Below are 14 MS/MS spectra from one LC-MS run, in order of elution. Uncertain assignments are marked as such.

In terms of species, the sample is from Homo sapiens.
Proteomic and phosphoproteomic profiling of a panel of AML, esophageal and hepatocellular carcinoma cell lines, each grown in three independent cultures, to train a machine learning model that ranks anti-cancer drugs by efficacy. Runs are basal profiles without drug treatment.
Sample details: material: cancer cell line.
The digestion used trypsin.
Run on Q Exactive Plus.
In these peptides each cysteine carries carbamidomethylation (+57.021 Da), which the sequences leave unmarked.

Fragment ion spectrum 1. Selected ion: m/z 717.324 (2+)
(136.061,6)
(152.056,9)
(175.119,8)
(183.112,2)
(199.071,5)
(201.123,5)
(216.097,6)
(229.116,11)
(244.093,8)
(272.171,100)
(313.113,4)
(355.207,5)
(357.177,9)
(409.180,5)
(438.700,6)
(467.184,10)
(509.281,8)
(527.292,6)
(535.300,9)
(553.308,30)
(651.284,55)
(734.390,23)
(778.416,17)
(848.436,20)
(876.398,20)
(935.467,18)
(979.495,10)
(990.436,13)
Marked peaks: 175.12 = y1 +R, 272.17 = y2 +P, 651.28 = y5 +PTT[Phospho], 876.40 = y8 +PGA, 438.70 = y8^2, 990.44 = y10 +GG, 229.12 = b2 +LD, 357.18 = b3 +Q, 355.21 = y3-98, 553.31 = y5-98, 778.42 = y8-98, 979.50 = y11-98, 201.12 = a2, 216.10 = internal QS, 244.09 = internal DQ
First choice: LDQSGGPGAPTT[Phospho]PR
Confidence: 98%

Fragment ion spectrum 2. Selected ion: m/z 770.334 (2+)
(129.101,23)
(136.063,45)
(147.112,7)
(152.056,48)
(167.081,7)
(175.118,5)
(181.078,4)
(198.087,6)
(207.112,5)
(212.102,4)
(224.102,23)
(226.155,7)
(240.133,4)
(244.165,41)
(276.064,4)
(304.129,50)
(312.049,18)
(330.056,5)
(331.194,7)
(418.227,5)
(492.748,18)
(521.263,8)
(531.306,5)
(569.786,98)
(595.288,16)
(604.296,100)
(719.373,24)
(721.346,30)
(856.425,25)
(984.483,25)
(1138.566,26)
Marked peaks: 147.11 = y1 +K, 244.17 = y2 +P, 331.19 = y3 +S, 418.23 = y4 +S, 531.31 = y5 +L, 719.37 = y7 +GM, 856.43 = y8 +H, 984.48 = y10 +GA, 492.75 = y10^2, 521.26 = y11^2 +G, 1138.57 = y12 +P, 569.79 = y12^2, 129.10 = y1-18, 226.16 = y2-18, 604.30 = y13-98^2, 304.13 = b3-98, 207.11 = a2, 721.35 = precursor-98^2, 212.10 = internal PGG
First choice: AYS[Phospho]PGGAHGMLSSPK
Confidence: 99%

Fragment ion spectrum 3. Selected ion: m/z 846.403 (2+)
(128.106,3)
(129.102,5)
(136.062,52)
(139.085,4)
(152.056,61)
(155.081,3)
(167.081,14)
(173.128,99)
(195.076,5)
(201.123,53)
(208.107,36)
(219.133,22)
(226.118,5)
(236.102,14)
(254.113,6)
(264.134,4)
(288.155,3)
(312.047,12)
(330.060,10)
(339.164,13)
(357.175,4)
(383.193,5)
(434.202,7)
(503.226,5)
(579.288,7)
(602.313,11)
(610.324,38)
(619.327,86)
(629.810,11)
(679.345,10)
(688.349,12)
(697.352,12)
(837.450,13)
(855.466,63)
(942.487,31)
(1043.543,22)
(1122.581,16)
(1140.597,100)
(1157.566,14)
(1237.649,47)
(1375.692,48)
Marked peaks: 219.13 = y2 +TV, 602.31 = y7, 855.47 = y9 +PR, 1043.54 = y11 +TS, 1140.60 = y12 +P, 1237.65 = y13 +P, 619.33 = y13^2, 201.12 = b2 +TV, 288.16 = b3 +S, 837.45 = y9-18, 1122.58 = y12-18, 610.32 = y13-18^2, 697.35 = y15-98^2, 357.18 = b4-98, 1375.69 = b15-98, 688.35 = b15-98^2, 173.13 = a2, 155.08 = internal PG, 383.19 = internal PPTS
First choice: TVSS[Phospho]PPTSPRPGSAATV
Confidence: 98%

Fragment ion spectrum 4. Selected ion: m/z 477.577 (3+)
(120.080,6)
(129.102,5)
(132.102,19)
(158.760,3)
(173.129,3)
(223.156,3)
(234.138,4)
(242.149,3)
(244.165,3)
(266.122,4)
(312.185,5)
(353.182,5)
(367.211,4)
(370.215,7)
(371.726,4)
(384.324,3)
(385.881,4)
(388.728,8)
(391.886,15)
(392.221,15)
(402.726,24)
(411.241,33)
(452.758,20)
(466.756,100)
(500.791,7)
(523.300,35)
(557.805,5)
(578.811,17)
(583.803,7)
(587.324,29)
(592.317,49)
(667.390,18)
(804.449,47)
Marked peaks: 132.10 = y1 +L, 370.22 = b4, 234.14 = b5^2 +P, 667.39 = b7 +VT, 804.45 = b8 +H, 402.73 = b8^2, 466.76 = b9^2 +Q, 523.30 = b10^2 +L, 557.81 = b11-98^2, 242.15 = internal QL, 266.12 = internal HQ
First choice: GGVRPVTHQLS[Phospho]SL
Confidence: 80%
Other candidates: GGVRPVTHQLSS[Phospho]L (15%)
Same sequence; the site is what is uncertain.

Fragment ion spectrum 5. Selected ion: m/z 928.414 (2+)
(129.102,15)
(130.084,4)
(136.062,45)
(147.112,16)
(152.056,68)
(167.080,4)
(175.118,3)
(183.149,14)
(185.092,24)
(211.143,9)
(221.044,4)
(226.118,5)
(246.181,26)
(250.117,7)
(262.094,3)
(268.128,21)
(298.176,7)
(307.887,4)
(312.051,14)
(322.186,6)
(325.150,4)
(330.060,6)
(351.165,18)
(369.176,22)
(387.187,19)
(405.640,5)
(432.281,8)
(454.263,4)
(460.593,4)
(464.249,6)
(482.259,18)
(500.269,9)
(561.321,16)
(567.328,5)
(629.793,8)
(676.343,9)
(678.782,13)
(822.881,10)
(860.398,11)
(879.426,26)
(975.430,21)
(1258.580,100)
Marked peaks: 147.11 = y1 +K, 246.18 = y2 +V, 432.28 = y4 +SV, 561.32 = y5 +E, 676.34 = y6 +D, 678.78 = y12^2, 211.14 = b2 +IP, 298.18 = b3 +S, 500.27 = b5 +TT, 129.10 = y1-18, 130.08 = y1-17, 860.40 = y8-98, 975.43 = y9-98, 1258.58 = y12-98, 629.79 = y12-98^2, 822.88 = y16-98^2, 482.26 = b5-18, 183.15 = a2, 879.43 = precursor-98^2, 167.08 = internal PS-18, 185.09 = internal PS, 387.19 = internal PSTT
First choice: IPSTTPSVDS[Phospho]DDESVVK
Confidence: 95%

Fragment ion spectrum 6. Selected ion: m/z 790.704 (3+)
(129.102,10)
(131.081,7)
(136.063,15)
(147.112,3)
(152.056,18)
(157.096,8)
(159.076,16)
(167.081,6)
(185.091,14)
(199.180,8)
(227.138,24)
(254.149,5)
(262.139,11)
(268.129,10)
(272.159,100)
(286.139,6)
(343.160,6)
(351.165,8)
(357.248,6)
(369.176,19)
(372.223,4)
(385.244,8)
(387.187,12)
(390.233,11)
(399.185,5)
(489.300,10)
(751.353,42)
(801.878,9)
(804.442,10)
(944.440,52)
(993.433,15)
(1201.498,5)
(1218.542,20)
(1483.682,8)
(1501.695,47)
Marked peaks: 147.11 = y1 +K, 262.14 = y2 +D, 390.23 = y3 +K, 489.30 = y4 +V, 804.44 = y7 +ESV, 1201.50 = y10 +S[Phospho]DD, 993.43 = y18^2, 159.08 = b2 +SA, 272.16 = b3 +I, 385.24 = b4 +I, 129.10 = y1-18, 372.22 = y3-18, 1218.54 = y11-98, 1501.70 = y14-98, 751.35 = y14-98^2, 801.88 = y15-98^2, 944.44 = y18-98^2, 254.15 = b3-18, 131.08 = a2, 357.25 = a4, 157.10 = internal PS-28, 167.08 = internal PS-18, 185.09 = internal PS, 268.13 = internal PST-18, 286.14 = internal PST, 387.19 = internal PSTT, 399.19 = internal PSVD
First choice: SAIIPSTTPSVDS[Phospho]DDESVVKDK
Confidence: 85%
Other candidates: SAIIPSTTPSVDSDDES[Phospho]VVKDK (10%)
Same sequence; the site is what is uncertain.

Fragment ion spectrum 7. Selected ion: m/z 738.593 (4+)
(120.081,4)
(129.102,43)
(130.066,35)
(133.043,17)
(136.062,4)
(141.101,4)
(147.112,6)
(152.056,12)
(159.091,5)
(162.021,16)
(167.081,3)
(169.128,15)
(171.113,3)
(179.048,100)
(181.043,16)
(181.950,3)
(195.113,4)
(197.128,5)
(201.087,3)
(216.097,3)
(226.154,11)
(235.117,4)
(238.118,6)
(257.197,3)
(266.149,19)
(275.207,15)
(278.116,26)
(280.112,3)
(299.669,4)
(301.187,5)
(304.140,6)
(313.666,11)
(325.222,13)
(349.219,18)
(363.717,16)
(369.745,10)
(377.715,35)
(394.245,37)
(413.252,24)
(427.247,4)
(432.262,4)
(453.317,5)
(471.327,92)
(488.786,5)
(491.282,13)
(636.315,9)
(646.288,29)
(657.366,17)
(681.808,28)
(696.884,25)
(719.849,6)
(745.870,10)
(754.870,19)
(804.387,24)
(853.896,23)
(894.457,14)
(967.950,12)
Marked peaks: 147.11 = y1 +K, 275.21 = y2 +K, 471.33 = y4 +PV, 369.75 = y7^2 +PAV, 745.87 = y13^2, 226.15 = b2 +KP, 394.25 = b4 +PA, 129.10 = y1-18, 257.20 = y2-18, 453.32 = y4-18, 696.88 = y13-98^2, 657.37 = b7-98, 377.72 = b8-98^2, 427.25 = b9-98^2, 491.28 = b10-98^2, 266.15 = internal PPA, 325.22 = internal PVK, 159.09 = imm W
First choice: KPPAPPS[Phospho]PVQSQS[Phospho]PSTNWS[Phospho]PAVPVKK
Confidence: 40%
Other candidates: KPPAPPS[Phospho]PVQSQS[Phospho]PS[Phospho]TNWSPAVPVKK (20%); KPPAPPS[Phospho]PVQSQS[Phospho]PST[Phospho]NWSPAVPVKK (10%); KPPAPPS[Phospho]PVQS[Phospho]QSPSTNWS[Phospho]PAVPVKK (10%)
Same sequence; the site is what is uncertain.

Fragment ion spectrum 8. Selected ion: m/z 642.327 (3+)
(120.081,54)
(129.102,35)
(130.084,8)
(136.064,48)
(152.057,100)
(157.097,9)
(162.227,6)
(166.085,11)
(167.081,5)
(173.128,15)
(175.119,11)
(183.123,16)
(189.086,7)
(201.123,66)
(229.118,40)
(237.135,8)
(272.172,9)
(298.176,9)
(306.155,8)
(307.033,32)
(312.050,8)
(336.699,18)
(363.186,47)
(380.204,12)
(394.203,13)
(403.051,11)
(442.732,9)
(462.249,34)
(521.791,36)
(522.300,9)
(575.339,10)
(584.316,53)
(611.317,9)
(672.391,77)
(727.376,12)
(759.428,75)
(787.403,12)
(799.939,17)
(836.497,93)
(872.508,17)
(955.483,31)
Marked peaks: 363.19 = y3 +SEK, 462.25 = y4 +V, 575.34 = y5 +L, 672.39 = y6 +P, 336.70 = y6^2, 759.43 = y7 +S, 872.51 = y8 +I, 229.12 = b2 +VE, 129.10 = y1-18, 130.08 = y1-17, 799.94 = y15-98^2, 787.40 = b7-98, 394.20 = b7-98^2, 442.73 = b8-98^2, 955.48 = b9-98, 201.12 = a2, 298.18 = internal ISP
First choice: VETKYS[Phospho]PPAISPLVSEK
Confidence: 95%

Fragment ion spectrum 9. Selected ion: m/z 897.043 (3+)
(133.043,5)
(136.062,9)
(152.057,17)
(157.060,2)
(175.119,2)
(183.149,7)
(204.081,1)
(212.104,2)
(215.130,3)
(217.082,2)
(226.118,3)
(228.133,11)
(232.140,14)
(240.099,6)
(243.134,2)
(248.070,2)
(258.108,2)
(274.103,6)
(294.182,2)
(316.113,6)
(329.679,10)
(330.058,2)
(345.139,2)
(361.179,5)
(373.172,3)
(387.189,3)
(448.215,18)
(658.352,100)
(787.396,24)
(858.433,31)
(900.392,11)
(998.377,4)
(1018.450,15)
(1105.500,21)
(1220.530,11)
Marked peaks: 175.12 = y1 +R, 232.14 = y2 +G, 361.18 = y3 +E, 448.22 = y4 +S, 658.35 = y6 +PL, 329.68 = y6^2, 787.40 = y7 +E, 858.43 = y8 +A, 1018.45 = y9 +C, 1105.50 = y10 +S, 1220.53 = y11 +D, 373.17 = b4, 998.38 = b9, 226.12 = b3-18, 900.39 = b9-98, 217.08 = internal DT, 240.10 = internal EQ-18, 243.13 = internal EI, 248.07 = internal SC, 258.11 = internal EQ, 274.10 = internal SGE, 345.14 = internal QTD, 387.19 = internal SGEI, 133.04 = imm C(cam)
First choice: VSGEIS[Phospho]DTELEQTDSCAEPLSEGR
Confidence: 70%
Other candidates: VSGEISDT[Phospho]ELEQTDSCAEPLSEGR (20%)
Same sequence; the site is what is uncertain.

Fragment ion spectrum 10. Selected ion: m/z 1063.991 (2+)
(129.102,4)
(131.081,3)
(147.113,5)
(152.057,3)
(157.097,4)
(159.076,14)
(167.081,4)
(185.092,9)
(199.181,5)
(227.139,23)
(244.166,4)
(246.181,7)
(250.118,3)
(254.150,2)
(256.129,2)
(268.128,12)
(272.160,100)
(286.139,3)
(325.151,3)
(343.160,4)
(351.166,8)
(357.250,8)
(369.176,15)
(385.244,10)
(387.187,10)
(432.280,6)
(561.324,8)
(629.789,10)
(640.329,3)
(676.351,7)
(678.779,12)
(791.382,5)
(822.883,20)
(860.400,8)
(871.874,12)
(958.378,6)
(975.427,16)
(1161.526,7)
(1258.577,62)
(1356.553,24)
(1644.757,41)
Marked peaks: 147.11 = y1 +K, 246.18 = y2 +V, 432.28 = y4 +SV, 561.32 = y5 +E, 676.35 = y6 +D, 791.38 = y7 +D, 958.38 = y8 +S[Phospho], 1356.55 = y12, 678.78 = y12^2, 871.87 = y16^2, 159.08 = b2 +SA, 272.16 = b3 +I, 385.24 = b4 +I, 129.10 = y1-18, 860.40 = y8-98, 975.43 = y9-98, 1161.53 = y11-98, 1258.58 = y12-98, 629.79 = y12-98^2, 1644.76 = y16-98, 822.88 = y16-98^2, 254.15 = b3-18, 131.08 = a2, 244.17 = a3, 357.25 = a4, 157.10 = internal PS-28, 167.08 = internal PS-18, 185.09 = internal PS, 268.13 = internal PST-18, 286.14 = internal PST, 387.19 = internal PSTT
First choice: SAIIPSTTPSVDS[Phospho]DDESVVK
Confidence: 99%

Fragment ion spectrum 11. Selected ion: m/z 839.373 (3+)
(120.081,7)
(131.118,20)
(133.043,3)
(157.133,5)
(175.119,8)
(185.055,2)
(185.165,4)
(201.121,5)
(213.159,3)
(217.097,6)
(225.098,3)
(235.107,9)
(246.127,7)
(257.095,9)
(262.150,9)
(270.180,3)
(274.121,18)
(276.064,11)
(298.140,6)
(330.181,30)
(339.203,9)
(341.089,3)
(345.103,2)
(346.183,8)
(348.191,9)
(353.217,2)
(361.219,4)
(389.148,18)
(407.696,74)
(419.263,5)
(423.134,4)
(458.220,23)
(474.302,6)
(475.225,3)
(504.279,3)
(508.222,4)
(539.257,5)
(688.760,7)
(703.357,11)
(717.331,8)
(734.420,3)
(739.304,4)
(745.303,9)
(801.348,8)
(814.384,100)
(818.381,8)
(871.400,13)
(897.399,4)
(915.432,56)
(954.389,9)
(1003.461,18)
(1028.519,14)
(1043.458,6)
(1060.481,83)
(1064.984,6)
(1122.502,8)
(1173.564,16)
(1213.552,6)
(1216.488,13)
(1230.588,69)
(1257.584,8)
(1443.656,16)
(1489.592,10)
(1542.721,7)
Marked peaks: -
First choice: unidentified

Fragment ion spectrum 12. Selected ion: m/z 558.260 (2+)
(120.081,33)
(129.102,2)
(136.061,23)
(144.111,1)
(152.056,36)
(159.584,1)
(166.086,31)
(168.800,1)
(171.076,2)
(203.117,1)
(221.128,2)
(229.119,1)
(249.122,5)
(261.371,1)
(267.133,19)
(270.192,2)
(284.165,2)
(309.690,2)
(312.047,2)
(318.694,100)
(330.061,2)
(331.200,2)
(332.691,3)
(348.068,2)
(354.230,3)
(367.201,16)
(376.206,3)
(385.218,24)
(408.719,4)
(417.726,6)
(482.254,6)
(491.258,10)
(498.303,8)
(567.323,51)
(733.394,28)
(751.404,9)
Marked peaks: 166.09 = y1 +F, 267.13 = y2 +T, 270.19 = b2 +RI, 385.22 = b3 +D, 498.30 = b4 +I, 249.12 = y2-18, 567.32 = b5-98, 284.17 = b5-98^2, 332.69 = b6-98^2, 751.40 = b7-98, 376.21 = b7-98^2, 229.12 = internal ID, 120.08 = imm F
First choice: RIDIS[Phospho]PSTF
Confidence: 99%

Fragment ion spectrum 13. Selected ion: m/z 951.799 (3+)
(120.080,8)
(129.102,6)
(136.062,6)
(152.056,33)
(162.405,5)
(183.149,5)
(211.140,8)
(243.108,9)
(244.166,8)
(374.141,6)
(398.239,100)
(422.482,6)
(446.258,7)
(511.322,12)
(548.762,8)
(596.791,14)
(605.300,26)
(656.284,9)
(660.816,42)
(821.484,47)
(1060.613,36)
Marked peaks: 244.17 = y2 +PK, 398.24 = y4 +PG, 511.32 = y5 +L, 821.48 = y8 +PNV, 211.14 = b2 +IP, 129.10 = y1-18, 1060.61 = y11-98, 183.15 = a2, 243.11 = internal QN
First choice: IPVHQNGLSMNQMLMGLS[Phospho]PNVLPGPK picked at isotope +1
Confidence: 40%
Other candidates: IPVHQN[Deamidated]GLS[Phospho]MNQMLMGLSPNVLPGPK (15%)

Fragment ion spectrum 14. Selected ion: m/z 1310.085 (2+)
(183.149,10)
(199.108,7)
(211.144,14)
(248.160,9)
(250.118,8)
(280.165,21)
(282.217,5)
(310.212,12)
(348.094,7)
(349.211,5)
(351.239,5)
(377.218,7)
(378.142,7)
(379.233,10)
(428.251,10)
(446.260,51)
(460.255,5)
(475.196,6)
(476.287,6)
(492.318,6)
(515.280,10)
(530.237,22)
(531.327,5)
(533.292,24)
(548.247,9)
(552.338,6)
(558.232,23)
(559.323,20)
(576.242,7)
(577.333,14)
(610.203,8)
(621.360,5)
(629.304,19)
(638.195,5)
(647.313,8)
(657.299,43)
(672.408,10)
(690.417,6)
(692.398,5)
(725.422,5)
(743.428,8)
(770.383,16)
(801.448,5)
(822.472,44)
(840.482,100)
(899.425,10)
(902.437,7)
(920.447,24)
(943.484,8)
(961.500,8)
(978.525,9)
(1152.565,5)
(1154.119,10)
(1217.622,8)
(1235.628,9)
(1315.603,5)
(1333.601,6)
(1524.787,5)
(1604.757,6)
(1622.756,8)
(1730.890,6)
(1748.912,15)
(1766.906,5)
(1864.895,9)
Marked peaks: 248.16 = y2 +TK, 349.21 = y3 +T, 446.26 = y4 +P, 533.29 = y5 +S, 743.43 = y7 +PL, 840.48 = y8 +P, 1622.76 = y15, 1864.90 = y17 +LE, 428.25 = y4-18, 515.28 = y5-18, 725.42 = y7-18, 822.47 = y8-18, 1333.60 = y12-18, 1524.79 = y15-98, 1604.76 = y15-18, 1766.91 = y17-98, 348.09 = b3-98, 558.23 = b5-98, 638.20 = b5-18, 657.30 = b6-98, 770.38 = b7-98, 899.43 = b8-98, 183.15 = internal PL-28, 199.11 = internal PT, 211.14 = internal PL, 310.21 = internal PLV, 378.14 = internal S[Phospho]PL, 475.20 = internal PS[Phospho]PL, 552.34 = internal PLVLE
First choice: T[Phospho]PS[Phospho]PLVLEGTIEQSS[Phospho]PPLSPTTK
Confidence: 55%
Other candidates: T[Phospho]PS[Phospho]PLVLEGTIEQS[Phospho]SPPLSPTTK (15%); T[Phospho]PS[Phospho]PLVLEGTIEQSSPPLS[Phospho]PTTK (10%); TPS[Phospho]PLVLEGTIEQSS[Phospho]PPLS[Phospho]PTTK (5%)
Same sequence; the site is what is uncertain.